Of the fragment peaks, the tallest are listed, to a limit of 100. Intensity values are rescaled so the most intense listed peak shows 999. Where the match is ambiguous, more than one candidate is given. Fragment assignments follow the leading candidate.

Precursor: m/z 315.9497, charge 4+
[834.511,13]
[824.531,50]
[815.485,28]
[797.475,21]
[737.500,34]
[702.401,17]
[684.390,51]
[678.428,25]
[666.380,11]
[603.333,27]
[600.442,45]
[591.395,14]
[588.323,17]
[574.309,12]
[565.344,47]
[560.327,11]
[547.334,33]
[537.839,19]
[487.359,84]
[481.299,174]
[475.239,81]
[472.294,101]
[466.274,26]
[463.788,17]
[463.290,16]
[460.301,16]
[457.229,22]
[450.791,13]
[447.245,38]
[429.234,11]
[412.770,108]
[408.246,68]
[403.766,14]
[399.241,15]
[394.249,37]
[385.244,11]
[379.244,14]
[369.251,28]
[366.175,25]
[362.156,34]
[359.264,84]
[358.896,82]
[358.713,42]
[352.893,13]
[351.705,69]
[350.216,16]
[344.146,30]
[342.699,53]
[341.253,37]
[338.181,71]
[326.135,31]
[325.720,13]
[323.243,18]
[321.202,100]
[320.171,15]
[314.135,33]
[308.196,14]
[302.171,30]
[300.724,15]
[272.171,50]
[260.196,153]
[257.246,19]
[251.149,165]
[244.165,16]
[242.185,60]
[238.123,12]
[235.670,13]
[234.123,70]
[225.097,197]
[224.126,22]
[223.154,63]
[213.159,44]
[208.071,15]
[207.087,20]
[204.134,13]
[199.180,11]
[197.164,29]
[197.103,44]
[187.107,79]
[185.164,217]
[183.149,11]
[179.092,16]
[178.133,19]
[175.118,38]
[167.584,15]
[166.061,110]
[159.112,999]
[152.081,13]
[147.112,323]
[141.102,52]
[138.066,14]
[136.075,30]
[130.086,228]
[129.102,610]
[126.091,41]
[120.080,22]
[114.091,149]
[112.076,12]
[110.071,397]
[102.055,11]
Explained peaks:
  110.071 imm H
  129.102 y1-H2O
  130.086 y1-NH3
  147.112 y1
  159.112 a2
  185.164 internal VI-CO
  187.107 b2
  197.103 internal HS-CO
  207.087 internal HS-H2O
  213.159 internal VI
  223.154 internal IH-CO
  225.097 internal HS
  235.670 y4-NH3^2
  242.185 y2-H2O
  251.149 internal IH
  260.196 y2
  300.724 y5^2
  320.171 internal IHS-H2O
  321.202 y8^3
  338.181 internal IHS
  341.253 y3-H2O
  344.146 internal HSH-H2O
  350.216 internal VIH
  358.896 y9^3
  359.264 y3
  362.156 internal HSH
  369.251 y6^2
  379.244 internal HIK
  403.766 y7-H2O^2
  412.770 y7^2
  466.274 internal SHIK
  472.294 y8-H2O^2
  475.239 internal IHSH
  481.299 y8^2
  487.359 y4
  537.839 y9^2
  600.442 y5
  737.500 y6
  824.531 y7
Plausible peptides:
1. SVIHSHIKVIK (firm)
Calculated monoisotopic mass: 1259.7714 Da | Intensity explained: 74% | Protein match: Gamma-interferon-inducible protein 16 (IFI16, Q16666) | Location: 752-762 | Organism: Homo sapiens | Residues the ladder does not order: S1-V2

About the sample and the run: The sample was sourced from Homo sapiens. The sample: method: strong cation exchange fractionation; extract: strong cation exchange peptide fraction; fraction: SCX fraction X. Protein cleavage by trypsin. Fragmentation method: HCD.